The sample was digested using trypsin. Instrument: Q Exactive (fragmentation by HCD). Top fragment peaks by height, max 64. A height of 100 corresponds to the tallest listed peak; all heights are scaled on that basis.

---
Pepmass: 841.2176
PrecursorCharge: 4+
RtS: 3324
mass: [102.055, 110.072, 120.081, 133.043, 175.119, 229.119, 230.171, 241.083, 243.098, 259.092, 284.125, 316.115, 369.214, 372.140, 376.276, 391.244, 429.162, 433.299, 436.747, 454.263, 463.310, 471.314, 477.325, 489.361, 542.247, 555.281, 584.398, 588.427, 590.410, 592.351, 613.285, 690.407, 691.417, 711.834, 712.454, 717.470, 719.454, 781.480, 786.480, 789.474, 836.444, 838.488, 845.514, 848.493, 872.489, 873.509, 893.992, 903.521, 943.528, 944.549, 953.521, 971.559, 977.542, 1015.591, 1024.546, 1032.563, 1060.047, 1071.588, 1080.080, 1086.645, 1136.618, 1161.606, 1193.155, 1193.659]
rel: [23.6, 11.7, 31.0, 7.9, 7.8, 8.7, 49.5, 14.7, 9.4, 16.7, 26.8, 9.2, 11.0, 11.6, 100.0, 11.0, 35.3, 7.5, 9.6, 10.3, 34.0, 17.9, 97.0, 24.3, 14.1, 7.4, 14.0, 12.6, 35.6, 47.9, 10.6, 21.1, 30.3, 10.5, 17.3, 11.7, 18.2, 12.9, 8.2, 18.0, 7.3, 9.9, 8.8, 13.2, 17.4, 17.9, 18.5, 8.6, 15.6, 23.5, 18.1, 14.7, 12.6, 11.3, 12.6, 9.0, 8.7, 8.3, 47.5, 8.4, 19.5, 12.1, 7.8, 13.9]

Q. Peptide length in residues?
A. 23 residues in total.

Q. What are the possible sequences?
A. [TMT6plex]-LQIQC[Carbamidomethyl]VVEDDK[TMT6plex]VGTDLLEEEITK[TMT6plex] (0.99)

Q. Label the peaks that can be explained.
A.
y_1	376.276
y_2	477.325
y_3	590.410
y_4	719.454
y_5	848.493
y_6	977.542
b_2	471.314
b_3	584.398
b_4	712.454
b_5	872.489
b_6	971.559
b_11++	893.992
b_12++	943.528
b_15++	1080.080
b_16++	1136.618
b_17++	1193.155
imm E	102.055
imm C(cam)	133.043
tag ion	230.171
b_17++ isotope	1193.659

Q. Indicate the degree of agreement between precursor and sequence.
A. Theoretical m/z 841.2149; mass error +3.2 ppm.

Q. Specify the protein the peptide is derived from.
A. Elongation factor 1-delta (EEF1D, P29692), residues 243 to 265.

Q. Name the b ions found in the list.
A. b2, b3, b4, b5, b6, b11, b12, b15, b16 and b17.